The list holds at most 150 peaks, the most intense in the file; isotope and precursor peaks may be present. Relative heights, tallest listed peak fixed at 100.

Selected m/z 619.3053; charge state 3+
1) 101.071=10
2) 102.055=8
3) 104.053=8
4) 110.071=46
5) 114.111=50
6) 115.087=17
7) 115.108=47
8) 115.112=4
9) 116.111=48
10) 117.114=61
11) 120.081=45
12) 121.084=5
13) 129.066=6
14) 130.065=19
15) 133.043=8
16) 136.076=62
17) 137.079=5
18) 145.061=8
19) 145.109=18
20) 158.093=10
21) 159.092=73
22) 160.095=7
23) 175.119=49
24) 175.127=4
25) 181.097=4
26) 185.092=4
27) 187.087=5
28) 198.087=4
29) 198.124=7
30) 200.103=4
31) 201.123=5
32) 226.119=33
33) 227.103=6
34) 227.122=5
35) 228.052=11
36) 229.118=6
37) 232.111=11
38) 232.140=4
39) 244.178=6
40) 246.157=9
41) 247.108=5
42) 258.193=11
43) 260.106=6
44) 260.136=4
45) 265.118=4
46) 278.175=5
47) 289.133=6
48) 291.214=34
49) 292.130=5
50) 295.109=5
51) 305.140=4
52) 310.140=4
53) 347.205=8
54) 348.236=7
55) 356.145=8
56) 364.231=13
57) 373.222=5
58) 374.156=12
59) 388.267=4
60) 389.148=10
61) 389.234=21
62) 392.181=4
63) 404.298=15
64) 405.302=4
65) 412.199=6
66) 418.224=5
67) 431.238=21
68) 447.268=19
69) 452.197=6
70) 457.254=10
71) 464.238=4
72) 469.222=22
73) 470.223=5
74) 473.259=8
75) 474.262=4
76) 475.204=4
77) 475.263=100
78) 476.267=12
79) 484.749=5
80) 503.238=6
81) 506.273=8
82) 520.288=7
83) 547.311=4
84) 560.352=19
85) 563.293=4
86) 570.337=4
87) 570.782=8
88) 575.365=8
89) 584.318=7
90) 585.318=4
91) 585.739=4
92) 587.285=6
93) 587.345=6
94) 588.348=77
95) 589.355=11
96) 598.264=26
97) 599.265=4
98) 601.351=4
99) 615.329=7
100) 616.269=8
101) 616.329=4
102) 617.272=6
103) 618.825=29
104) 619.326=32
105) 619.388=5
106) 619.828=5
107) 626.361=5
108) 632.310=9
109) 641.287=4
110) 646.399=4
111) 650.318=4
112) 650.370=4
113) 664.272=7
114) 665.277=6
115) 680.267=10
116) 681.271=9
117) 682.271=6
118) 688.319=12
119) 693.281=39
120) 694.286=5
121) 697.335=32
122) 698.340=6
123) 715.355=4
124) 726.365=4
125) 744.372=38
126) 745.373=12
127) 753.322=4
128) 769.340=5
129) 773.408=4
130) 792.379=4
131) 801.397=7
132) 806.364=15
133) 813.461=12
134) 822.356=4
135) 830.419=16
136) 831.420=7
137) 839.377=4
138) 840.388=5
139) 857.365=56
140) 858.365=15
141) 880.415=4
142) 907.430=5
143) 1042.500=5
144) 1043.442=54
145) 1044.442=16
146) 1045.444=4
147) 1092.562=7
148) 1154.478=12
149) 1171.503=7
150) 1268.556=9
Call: [+144.1021]-TTQIPQWC[+57.0215]VEYMR
Probability correct: 99%
Calculated mass: 1854.8879 Da
Species: Mus musculus
Observed mass: 1854.894 Da
Residues whose order the peaks leave open: Y11-M12
Peak annotations: 101.071 -> Imm-Q; 102.055 -> Imm-E; 104.053 -> Imm-M; 114.111 -> tag reporter; 115.108 -> tag reporter; 115.112 -> tag reporter; 116.111 -> tag reporter; 117.114 -> tag reporter; 133.043 -> Imm-C(cam); 136.076 -> Imm-Y; 137.079 -> Imm-Y iso1; 145.109 -> cleaved tag; 158.093 -> y1-NH3; 159.092 -> Imm-W; 160.095 -> Imm-W iso1; 175.119 -> y1; 198.124 -> PQ-CO internal; 201.123 -> VE-CO internal; 226.119 -> PQ internal; 227.122 -> PQ internal iso1; 229.118 -> VE internal; 232.111 -> C[+57.0215]V-CO internal; 246.157 -> b1; 260.106 -> C[+57.0215]V internal; 289.133 -> y2-NH3; 295.109 -> YM internal; 347.205 -> b2; 389.148 -> C[+57.0215]VE internal; 392.181 -> VEY internal; 412.199 -> PQW internal; 447.268 -> a3; 452.197 -> y3-NH3; 457.254 -> b3-H2O; 469.222 -> y3; 470.223 -> y3 iso1; 475.263 -> b3; 476.267 -> b3 iso1; 560.352 -> a4; 570.337 -> b4-H2O; 588.348 -> b4; 589.355 -> b4 iso1; 598.264 -> y4; 599.265 -> y4 iso1; 697.335 -> y5; 698.340 -> y5 iso1; 813.461 -> b6; 857.365 -> y6; 858.365 -> y6 iso1; 1043.442 -> y7; 1044.442 -> y7 iso1; 1045.444 -> y7 iso2; 1154.478 -> y8-NH3; 1171.503 -> y8; 1268.556 -> y9

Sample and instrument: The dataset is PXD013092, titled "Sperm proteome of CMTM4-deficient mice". The sample derives from Mus musculus. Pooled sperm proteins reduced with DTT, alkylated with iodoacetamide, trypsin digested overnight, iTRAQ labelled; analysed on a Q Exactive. Sample conditions: material: sperm; itraq mix: Cmtm4 knockout and wild type. The peptides result from digestion with trypsin. Analysis was carried out on Q Exactive.